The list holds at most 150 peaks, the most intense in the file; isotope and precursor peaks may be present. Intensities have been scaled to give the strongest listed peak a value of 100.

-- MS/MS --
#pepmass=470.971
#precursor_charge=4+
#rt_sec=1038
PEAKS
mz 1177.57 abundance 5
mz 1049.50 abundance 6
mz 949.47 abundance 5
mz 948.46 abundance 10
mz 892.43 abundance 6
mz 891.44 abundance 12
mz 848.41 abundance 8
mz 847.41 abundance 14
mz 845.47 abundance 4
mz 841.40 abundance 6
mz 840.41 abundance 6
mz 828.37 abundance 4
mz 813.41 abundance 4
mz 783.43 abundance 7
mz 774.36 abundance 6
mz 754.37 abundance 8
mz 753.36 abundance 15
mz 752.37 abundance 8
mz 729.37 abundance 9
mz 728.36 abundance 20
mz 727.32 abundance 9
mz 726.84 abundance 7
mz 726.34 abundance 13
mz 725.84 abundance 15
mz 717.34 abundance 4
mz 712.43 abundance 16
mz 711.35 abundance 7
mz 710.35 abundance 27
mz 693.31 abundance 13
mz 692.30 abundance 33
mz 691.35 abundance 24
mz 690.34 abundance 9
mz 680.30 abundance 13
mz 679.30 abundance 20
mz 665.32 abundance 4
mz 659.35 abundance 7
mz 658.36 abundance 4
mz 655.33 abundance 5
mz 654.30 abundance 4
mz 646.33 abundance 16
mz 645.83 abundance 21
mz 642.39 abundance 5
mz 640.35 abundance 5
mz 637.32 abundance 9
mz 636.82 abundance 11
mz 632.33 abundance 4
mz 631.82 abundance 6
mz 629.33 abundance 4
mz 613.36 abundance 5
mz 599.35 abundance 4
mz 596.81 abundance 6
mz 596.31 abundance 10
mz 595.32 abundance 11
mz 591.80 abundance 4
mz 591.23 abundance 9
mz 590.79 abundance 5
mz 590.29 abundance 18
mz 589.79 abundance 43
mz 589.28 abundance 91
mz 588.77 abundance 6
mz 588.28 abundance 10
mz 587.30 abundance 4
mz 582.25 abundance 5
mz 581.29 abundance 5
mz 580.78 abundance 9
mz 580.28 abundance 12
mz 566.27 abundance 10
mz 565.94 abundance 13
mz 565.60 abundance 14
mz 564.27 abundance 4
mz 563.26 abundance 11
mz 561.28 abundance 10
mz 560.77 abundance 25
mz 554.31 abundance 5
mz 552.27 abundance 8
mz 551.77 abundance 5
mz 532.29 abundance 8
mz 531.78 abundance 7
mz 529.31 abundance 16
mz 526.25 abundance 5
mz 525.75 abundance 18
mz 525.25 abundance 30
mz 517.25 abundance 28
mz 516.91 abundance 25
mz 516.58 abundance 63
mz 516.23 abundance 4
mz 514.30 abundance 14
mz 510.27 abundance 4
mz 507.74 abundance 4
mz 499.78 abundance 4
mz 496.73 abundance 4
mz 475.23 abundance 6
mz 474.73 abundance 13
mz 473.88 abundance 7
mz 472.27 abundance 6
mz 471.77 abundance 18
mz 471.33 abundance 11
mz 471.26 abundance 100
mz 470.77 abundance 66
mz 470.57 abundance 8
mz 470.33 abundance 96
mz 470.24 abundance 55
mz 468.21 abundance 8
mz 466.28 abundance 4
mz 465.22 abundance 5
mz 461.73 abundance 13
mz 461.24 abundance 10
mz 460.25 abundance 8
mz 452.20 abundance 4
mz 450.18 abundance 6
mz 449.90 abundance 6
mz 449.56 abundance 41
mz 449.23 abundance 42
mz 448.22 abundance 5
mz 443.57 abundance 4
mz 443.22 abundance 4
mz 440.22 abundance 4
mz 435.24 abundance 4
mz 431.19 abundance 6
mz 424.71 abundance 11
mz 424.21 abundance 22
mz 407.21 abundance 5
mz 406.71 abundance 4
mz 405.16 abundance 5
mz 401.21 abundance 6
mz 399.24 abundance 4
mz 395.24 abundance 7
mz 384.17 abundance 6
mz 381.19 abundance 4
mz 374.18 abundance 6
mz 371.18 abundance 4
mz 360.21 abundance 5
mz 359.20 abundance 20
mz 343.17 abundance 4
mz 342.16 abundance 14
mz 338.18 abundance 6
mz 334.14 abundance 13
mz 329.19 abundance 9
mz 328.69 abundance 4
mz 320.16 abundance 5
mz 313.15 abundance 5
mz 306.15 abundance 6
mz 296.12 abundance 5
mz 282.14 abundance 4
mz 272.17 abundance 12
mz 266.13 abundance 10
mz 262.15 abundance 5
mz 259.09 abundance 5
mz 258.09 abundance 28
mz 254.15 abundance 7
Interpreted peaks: 466.28 is y3; 595.32 is y4; 710.35 is y5; 847.41 is y6; 424.21 is y6++; 948.46 is y7; 474.73 is y7++; 1049.50 is y8; 525.25 is y8++; 560.77 is y9++; 374.18 is y9+++; 1177.57 is y10; 589.28 is y10++; 645.83 is y11++; 725.84 is y12++; 774.36 is y13++; 516.58 is y13+++; 565.60 is y14+++; 334.14 is b3; 431.19 is b4; 591.23 is b5; 551.77 is y9-H2O++; 580.28 is y10-H2O++; 636.82 is y11-H2O++; 717.34 is y12-NH3++; 371.18 is int. PC[+57.0215]I; 405.16 is int. FPC[+57.0215]; 424.71 is y6++ 13C; 516.91 is y13+++ 13C; 517.25 is y13+++ 13C2; 525.75 is y8++ 13C; 526.25 is y8++ 13C2; 561.28 is y9++ 13C; 565.94 is y14+++ 13C; 580.78 is y10-H2O++ 13C; 589.79 is y10++ 13C; 590.29 is y10++ 13C2; 590.79 is y10++ 13C3; 637.32 is y11-H2O++ 13C; 646.33 is y11++ 13C; 711.35 is y5 13C; 726.34 is y12++ 13C; 848.41 is y6 13C
Top hit: GEFPC[+57.0215]IGATTHDEYRK - confident
Molecular formula: C81H121N23O27S; From protein: ClpA/B family protein (MXAN_4178, Q1D4S0); Observed mass: 1879.855 Da; Stretches of unproven order: G1-E2, Y14-K16

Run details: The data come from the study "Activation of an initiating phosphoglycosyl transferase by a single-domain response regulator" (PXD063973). The sample material stems from Myxococcus xanthus DK 1622. Recorded for this sample: strain: DK1622 background; material: cells. Digestion protease: trypsin. Note that the data were acquired on Orbitrap Exploris 480 with HCD fragmentation.